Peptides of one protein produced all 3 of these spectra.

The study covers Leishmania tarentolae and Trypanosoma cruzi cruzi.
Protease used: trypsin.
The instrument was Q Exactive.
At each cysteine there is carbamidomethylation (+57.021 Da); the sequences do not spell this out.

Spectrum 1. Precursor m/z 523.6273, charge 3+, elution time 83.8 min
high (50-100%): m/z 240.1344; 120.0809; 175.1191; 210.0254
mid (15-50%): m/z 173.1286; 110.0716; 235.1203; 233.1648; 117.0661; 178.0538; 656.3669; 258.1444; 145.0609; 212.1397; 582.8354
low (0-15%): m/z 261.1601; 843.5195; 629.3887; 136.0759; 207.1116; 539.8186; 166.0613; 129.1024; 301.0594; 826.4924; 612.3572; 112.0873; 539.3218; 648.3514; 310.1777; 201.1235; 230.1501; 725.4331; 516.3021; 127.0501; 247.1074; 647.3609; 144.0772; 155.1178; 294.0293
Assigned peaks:
* 110.0716 = imm. H
* 112.0873 = imm. R-NH3
* 117.0661 = a_2
* 120.0809 = imm. F
* 127.0501 = b_2-H2O
* 145.0609 = b_2
* 173.1286 = int. SI-CO
* 175.1191 = y_1
* 201.1235 = int. SI
* 230.1501 = a_3
* 233.1648 = int. IF-CO
* 235.1203 = int. PH
* 240.1344 = b_3-H2O
* 258.1444 = b_3
* 261.1601 = int. IF
* 516.3021 = y_4
* 539.3218 = y_9²⁺
* 539.8186 = y_9²⁺ 13C
* 582.8354 = y_10²⁺
* 612.3572 = y_5-NH3
* 629.3887 = y_5
* 647.3609 = y_11-H2O²⁺
* 656.3669 = y_11²⁺
* 725.4331 = y_6-NH3
* 826.4924 = y_7-NH3
* 843.5195 = y_7
Call: GSIFSPHTILQGRR
ID confidence: 0.99

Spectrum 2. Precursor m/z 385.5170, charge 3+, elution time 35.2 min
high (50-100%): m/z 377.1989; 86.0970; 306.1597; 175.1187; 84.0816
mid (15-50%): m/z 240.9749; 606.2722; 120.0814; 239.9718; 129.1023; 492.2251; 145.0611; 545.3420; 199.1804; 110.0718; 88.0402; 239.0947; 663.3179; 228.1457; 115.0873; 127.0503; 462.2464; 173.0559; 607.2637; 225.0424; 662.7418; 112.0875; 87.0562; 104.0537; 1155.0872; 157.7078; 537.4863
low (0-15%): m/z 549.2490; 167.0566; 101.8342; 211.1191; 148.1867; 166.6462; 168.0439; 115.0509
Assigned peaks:
* 87.0562 = int. GG-CO
* 88.0402 = imm. D
* 104.0537 = imm. M
* 112.0875 = imm. R-NH3
* 115.0509 = int. GG
* 120.0814 = imm. F
* 127.0503 = int. SG-H2O
* 145.0611 = int. SG
* 173.0559 = int. GD
* 175.1187 = y_1
* 211.1191 = b_2-NH3
* 228.1457 = b_2
* 306.1597 = y_2
* 377.1989 = y_3
* 462.2464 = b_4
* 492.2251 = y_4
* 549.2490 = y_5
* 606.2722 = y_6
* 663.3179 = b_7
Call: ARFSSGGDAMR
ID confidence: 0.99

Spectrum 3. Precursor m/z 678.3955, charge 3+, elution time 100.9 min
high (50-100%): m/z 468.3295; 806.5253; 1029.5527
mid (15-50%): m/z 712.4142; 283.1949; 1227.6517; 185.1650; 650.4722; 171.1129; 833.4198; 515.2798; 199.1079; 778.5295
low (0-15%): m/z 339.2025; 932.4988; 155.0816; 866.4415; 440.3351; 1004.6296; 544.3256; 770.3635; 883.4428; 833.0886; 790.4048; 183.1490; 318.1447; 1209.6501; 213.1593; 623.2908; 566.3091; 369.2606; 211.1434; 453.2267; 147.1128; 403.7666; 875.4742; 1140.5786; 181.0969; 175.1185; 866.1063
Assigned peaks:
* 147.1128 = y_1
* 155.0816 = int. PG
* 171.1129 = int. PT-CO
* 181.0969 = int. PT-H2O
* 183.1490 = int. PI-CO
* 185.1650 = int. VI-CO
* 199.1079 = int. PT
* 211.1434 = int. PI
* 213.1593 = int. VI
* 283.1949 = b_5²⁺
* 318.1447 = int. PGY
* 339.2025 = int. PIQ
* 369.2606 = b_3
* 403.7666 = b_7²⁺
* 440.3351 = a_4
* 453.2267 = int. PAHF
* 468.3295 = b_4
* 515.2798 = y_9²⁺
* 544.3256 = y_4
* 566.3091 = int. PAHFI
* 623.2908 = int. PGYPAH
* 712.4142 = y_6
* 778.5295 = a_7
* 806.5253 = b_7
* 875.4742 = y_7
* 932.4988 = y_8
* 1004.6296 = b_9
* 1029.5527 = y_9
* 1209.6501 = y_11-H2O
* 1227.6517 = y_11
Call: RVIVPIQPTPGYPAHFIK
ID confidence: 0.99

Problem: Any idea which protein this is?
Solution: Uncharacterized protein (LtaPh_0302100, A0A640K950, Leishmania tarentolae).

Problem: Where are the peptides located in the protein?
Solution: RVIVPIQPTPGYPAHFIK (197-214), ARFSSGGDAMR (228-238), GSIFSPHTILQGRR (445-458).

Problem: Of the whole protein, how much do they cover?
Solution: The protein has 486 residues and they cover 43 of them (9%).